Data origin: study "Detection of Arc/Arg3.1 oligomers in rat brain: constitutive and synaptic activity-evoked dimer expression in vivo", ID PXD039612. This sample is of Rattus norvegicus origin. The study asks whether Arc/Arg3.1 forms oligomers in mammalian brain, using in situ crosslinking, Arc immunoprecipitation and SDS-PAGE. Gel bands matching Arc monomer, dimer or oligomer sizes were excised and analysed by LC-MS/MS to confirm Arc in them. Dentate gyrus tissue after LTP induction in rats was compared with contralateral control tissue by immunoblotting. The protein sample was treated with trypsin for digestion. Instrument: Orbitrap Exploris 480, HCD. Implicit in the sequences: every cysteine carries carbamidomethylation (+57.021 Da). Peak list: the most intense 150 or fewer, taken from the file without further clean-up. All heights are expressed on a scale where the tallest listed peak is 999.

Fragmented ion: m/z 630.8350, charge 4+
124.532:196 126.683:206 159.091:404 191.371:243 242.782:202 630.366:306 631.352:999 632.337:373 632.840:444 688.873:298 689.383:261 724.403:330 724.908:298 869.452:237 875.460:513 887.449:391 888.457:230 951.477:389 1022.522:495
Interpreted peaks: y7 (875.460); y8 +F (1022.522); y12(2+) (688.873); y13(2+) +A (724.403); b8 (887.449); b8-18 (869.452); immonium W (159.091); y13(2+) M+1 (724.908); b8 M+1 (888.457)
Shortlist:
- KIDNVETSWALGAIFHYIDSLK	weak